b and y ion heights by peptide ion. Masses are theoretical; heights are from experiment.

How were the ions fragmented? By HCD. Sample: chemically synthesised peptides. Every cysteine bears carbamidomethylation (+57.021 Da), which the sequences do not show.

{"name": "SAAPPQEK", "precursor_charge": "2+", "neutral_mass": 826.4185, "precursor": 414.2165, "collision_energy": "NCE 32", "mz_array": [147.113,159.076,230.114,276.155,299.663,404.214,501.267,598.320,669.357], "intensity_array": [11,84,12,4,43,5,64,100,26], "ann": ["y1","b2","b3","y2","y5(2+)","y3","y4","y5","y6"]}

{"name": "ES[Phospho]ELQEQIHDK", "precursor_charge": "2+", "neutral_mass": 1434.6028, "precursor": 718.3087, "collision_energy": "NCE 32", "mz_array": [147.113,262.140,297.048,399.199,426.091,449.225,505.767,512.283,570.288,640.341,769.384,897.442,1010.527,1139.569], "intensity_array": [14,52,3,93,6,11,18,38,3,42,100,82,35,3], "ann": ["y1","y2","b2","y3","b3","y7(2+)","y8(2+)","y4","y9(2+)","y5","y6","y7","y8","y9"]}

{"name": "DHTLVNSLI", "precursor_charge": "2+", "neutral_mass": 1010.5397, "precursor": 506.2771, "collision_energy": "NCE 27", "mz_array": [132.102,245.186,253.093,283.650,332.218,340.672,354.141,384.188,467.225,566.293,680.336,767.368,880.452], "intensity_array": [40,12,6,3,1,7,10,28,20,44,39,100,16], "ann": ["y1","y2","b2","b5(2+)","y3","b6(2+)","b3","b7(2+)","b4","b5","b6","b7","b8"]}

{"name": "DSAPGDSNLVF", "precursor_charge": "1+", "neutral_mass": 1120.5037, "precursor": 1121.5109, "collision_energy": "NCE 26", "mz_array": [428.178,543.205,630.237,744.279,848.415,857.364,919.452,956.432], "intensity_array": [2,3,4,8,100,50,11,33], "ann": ["b5","b6","b7","b8","y8","b9","y9","b10"]}

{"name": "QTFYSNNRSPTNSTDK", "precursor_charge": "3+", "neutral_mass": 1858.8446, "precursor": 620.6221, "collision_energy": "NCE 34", "mz_array": [147.113,230.114,262.140,363.187,377.182,381.685,450.219,503.252,506.236,560.273,564.262,617.295,660.811,665.310,742.342,762.363,815.876,849.395,857.377,866.400,1233.582,1320.614], "intensity_array": [28,9,22,9,2,1,11,2,5,9,8,18,100,5,72,14,50,9,7,15,2,4], "ann": ["y1","b2","y2","y3","b3","y7(2+)","y4","y9(2+)","b8(2+)","y10(2+)","y5","y11(2+)","y12(2+)","y6","y13(2+)","y7","y14(2+)","y8","b15(2+)","y15(2+)","y11","y12"]}

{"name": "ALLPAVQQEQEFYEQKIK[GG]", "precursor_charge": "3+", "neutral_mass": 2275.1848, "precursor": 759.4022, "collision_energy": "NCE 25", "mz_array": [185.128,261.156,298.213,374.240,461.753,502.335,535.287,565.371,630.393,856.418,905.952,922.499,941.471,989.997,1046.539,1069.568,1198.610,1583.770], "intensity_array": [20,6,6,3,1,2,1,1,4,3,3,9,2,100,8,4,3,1], "ann": ["b2","y1","b3","y2","y6(2+)","y3","y7(2+)","b6","y4","y12(2+)","y13(2+)","y6","y14(2+)","y15(2+)","y16(2+)","y7","y8","y11"]}